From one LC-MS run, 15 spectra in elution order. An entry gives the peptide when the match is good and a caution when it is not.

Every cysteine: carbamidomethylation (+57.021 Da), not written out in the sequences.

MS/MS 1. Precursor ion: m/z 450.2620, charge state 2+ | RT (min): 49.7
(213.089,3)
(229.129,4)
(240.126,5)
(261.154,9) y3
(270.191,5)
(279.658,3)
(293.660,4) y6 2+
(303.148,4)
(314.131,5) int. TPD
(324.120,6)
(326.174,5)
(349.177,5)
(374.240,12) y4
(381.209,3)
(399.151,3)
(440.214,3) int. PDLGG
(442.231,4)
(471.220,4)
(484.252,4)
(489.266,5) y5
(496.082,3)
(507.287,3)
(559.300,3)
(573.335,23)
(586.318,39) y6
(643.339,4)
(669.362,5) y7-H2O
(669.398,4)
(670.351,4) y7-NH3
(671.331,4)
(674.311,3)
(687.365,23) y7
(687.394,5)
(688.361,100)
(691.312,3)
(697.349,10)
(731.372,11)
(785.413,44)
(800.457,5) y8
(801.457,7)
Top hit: VLTPDLGGK
How sure: 99%
Other candidates: none found

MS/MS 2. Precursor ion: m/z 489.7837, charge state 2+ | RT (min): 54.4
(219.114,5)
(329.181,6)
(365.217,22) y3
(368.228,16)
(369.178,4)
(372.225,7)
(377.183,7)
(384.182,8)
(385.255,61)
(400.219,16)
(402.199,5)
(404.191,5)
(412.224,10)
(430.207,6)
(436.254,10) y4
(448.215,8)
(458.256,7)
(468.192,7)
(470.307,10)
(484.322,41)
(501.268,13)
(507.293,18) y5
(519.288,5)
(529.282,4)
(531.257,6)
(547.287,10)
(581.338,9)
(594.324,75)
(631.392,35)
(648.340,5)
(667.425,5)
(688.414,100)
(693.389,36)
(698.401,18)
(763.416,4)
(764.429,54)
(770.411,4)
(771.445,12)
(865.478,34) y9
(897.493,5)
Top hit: LSTGIAAFAK
How sure: 85%
Other candidates: none found
Probable co-eluting peptide: SGM[Oxidation]GFVPLR (2+, m/z 490.25): y3 385.26, y4 484.32, y5 631.39, y6 688.41

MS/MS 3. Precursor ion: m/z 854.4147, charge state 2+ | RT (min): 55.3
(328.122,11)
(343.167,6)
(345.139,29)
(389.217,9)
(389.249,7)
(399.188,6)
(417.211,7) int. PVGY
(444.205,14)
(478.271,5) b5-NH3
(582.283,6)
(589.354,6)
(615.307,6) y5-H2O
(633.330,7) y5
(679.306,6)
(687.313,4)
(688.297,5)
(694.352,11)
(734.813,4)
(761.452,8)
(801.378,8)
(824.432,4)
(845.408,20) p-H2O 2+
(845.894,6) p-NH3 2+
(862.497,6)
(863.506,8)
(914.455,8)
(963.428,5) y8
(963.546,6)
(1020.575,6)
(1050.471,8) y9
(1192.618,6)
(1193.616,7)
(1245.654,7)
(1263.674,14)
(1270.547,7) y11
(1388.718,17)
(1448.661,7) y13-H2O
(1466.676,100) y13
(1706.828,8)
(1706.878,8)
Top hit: QIPVGYSTNDEEVTR
How sure: 90%
Other candidates: none found
Probable co-eluting peptide: TNEVAGDGTTTATVLTR (2+, m/z 853.93): b3 345.14, y3 389.25, b4 444.21, y7 761.45, y8 862.50, y9 963.55, y10 1020.58, y12 1192.62

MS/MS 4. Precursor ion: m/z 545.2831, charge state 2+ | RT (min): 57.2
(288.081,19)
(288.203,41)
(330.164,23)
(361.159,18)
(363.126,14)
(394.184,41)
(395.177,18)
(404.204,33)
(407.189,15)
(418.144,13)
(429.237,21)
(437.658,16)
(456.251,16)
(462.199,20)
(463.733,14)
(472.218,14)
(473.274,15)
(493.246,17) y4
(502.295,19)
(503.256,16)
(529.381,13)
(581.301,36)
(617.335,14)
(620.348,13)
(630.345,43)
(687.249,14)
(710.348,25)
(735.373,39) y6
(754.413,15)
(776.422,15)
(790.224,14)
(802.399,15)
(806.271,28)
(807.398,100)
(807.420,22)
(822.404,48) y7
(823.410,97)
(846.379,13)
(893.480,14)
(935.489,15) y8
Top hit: GPISELVSCK
How sure: 90%
Other candidates: none found

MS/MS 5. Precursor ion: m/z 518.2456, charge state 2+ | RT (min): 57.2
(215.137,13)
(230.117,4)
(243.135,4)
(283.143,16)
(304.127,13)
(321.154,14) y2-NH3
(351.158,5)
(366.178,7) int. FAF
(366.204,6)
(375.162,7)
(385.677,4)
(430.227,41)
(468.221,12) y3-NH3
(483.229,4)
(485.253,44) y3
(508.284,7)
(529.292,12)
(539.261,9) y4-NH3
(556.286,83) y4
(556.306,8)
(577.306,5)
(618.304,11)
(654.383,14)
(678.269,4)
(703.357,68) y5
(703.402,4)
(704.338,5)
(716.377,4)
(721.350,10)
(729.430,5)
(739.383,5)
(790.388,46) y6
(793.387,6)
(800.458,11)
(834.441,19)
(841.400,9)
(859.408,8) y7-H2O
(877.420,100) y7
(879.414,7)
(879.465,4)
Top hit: SASSFAFYR
How sure: 99%
Other candidates: none found

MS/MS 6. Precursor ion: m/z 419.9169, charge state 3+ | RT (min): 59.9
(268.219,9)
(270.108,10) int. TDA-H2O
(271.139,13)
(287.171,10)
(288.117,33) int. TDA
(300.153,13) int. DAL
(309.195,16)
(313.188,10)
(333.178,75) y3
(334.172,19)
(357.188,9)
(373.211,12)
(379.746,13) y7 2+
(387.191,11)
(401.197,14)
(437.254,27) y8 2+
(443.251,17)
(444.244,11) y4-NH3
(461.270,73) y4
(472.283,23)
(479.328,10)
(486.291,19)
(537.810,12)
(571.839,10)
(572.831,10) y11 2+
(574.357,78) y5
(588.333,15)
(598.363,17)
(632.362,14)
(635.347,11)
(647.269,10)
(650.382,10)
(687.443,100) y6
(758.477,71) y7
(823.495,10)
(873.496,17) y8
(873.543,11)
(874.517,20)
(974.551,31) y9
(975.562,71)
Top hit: IAVTDALLKGEK
How sure: 99%
Other candidates: none found

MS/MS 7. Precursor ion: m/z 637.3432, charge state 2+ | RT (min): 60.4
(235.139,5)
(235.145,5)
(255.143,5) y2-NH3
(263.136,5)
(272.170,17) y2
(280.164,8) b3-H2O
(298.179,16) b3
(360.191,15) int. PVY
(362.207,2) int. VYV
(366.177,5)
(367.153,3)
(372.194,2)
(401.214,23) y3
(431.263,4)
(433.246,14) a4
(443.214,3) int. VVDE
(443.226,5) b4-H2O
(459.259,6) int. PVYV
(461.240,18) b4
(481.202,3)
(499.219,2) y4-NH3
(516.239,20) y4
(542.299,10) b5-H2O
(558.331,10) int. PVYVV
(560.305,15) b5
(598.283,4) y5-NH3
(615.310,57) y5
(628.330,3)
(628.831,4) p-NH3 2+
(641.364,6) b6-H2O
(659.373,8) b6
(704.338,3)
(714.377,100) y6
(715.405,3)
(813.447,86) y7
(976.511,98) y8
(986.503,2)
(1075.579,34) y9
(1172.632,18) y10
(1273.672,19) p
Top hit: TPVYVVVDEPR
How sure: 99%
Other candidates: none found

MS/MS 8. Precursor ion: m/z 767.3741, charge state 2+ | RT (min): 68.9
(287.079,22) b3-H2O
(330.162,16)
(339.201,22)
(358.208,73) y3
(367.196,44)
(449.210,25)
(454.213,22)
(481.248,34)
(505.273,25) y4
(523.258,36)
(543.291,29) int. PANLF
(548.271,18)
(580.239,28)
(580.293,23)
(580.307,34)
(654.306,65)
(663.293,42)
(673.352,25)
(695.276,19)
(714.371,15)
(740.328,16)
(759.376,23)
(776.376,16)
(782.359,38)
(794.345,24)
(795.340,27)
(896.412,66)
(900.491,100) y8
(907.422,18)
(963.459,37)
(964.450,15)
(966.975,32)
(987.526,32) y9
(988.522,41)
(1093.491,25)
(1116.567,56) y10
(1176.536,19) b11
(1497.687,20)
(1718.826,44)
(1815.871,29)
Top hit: GCSIESPANLFPNK
How sure: 90%
Other candidates: none found

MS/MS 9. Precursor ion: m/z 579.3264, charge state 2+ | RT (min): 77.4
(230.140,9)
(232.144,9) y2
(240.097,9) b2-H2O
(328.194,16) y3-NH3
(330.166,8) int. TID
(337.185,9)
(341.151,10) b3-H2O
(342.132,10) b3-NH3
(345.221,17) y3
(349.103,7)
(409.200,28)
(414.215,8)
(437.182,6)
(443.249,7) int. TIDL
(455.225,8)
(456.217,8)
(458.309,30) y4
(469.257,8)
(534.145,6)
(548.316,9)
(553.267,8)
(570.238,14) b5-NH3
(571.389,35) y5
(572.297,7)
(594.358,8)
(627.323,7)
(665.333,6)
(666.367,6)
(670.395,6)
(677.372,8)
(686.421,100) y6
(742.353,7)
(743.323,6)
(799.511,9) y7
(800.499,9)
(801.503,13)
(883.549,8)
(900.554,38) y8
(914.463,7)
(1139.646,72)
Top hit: QETIDLLLGR
How sure: 99%
Other candidates: none found

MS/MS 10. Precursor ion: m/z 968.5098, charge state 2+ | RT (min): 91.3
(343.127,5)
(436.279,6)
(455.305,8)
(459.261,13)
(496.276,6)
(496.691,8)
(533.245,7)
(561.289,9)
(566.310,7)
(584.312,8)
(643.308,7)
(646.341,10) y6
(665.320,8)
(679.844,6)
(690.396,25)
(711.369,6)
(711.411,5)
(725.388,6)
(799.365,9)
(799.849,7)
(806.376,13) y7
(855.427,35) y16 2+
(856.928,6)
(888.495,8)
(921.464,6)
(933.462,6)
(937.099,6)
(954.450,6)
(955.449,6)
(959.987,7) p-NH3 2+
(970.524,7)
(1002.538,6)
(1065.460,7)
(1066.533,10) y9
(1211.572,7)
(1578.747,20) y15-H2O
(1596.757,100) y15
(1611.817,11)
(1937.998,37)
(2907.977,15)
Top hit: IIIPTSTGSIFCLSSDPK
How sure: 90%
Other candidates: none found

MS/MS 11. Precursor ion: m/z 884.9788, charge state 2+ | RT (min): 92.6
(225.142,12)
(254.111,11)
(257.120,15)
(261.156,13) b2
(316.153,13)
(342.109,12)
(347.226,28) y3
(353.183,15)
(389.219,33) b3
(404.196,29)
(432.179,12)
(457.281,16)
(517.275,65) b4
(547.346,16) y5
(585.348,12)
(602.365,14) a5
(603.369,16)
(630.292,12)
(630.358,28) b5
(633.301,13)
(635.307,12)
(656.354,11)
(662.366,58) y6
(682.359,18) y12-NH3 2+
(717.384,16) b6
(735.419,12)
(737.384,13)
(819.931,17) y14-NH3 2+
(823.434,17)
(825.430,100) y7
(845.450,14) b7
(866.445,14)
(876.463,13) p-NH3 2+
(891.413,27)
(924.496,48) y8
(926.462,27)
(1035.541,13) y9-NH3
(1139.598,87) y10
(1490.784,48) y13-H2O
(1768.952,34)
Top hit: LFQQLSQVYDSISLK
How sure: 99%
Other candidates: none found

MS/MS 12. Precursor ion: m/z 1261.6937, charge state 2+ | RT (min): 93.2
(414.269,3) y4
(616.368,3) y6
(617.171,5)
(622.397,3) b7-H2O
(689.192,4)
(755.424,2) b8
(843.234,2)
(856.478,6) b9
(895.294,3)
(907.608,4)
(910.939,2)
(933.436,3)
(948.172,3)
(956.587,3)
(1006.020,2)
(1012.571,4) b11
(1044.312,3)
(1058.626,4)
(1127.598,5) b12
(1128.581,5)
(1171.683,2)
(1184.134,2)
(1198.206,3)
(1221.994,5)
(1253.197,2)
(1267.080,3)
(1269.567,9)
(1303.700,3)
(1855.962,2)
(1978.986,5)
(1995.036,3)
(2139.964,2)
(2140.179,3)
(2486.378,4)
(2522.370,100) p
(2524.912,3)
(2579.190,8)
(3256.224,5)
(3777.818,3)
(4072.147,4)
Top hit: GVTVGILDTGVDPGAPGLSVTTTGLPK
How sure: 60%
Other candidates: none found

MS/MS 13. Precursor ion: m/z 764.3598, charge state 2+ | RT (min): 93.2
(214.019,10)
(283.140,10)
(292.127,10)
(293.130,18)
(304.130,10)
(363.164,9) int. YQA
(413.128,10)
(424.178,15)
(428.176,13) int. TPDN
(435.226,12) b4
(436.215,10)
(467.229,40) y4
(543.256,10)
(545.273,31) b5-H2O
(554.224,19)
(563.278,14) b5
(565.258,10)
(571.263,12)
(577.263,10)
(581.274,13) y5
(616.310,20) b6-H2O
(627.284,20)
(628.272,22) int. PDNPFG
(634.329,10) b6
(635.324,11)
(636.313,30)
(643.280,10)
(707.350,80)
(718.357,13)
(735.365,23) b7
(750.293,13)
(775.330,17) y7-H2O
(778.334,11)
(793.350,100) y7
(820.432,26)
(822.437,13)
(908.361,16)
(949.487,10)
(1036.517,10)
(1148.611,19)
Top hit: ASIYQATPDNPFGF
How sure: 90%
Other candidates: none found

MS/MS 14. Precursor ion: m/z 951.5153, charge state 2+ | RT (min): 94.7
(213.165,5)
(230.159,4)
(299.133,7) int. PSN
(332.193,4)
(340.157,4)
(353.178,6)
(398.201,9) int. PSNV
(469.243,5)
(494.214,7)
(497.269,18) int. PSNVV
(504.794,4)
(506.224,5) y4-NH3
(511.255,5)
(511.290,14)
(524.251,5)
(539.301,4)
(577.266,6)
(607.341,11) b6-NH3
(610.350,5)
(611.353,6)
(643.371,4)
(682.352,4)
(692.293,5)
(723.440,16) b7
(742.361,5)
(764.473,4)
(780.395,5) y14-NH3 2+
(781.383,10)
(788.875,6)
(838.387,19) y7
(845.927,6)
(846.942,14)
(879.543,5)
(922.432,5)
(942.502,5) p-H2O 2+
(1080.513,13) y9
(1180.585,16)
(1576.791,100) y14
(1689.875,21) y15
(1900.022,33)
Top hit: IVLPSNVVELDSLNFDK
How sure: 90%
Other candidates: none found

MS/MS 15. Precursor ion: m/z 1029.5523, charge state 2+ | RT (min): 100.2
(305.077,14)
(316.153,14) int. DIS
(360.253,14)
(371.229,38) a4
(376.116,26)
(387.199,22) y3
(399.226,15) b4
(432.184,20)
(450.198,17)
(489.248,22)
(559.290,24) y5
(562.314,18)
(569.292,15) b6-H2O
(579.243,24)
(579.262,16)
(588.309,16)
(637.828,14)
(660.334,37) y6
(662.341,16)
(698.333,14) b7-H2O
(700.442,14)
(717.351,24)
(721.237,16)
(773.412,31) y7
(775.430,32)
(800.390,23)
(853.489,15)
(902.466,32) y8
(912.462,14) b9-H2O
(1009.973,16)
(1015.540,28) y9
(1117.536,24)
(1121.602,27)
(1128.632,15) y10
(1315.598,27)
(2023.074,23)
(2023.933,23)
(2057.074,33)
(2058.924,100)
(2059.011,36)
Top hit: VADISTETIILELTATPDR
How sure: 90%
Other candidates: none found

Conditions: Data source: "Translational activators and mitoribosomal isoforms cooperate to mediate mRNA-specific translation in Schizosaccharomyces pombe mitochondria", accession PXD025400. Source species: Schizosaccharomyces pombe 927. The study identifies translational activators (Cbp7, Cbp8) and partners controlling Cytb and Cox1 synthesis in fission yeast mitochondria. cMyc-tagged Cbp7, Mrh5 and Ppr4 were immunoprecipitated from mitochondrial extracts, with an untagged wild type as control, and co-purifying proteins were identified by LC-MS/MS. Sample conditions: material: mitochondria; extract: anti-cMyc immunoprecipitate. Digestion protease: trypsin. Data acquired on timsTOF Pro.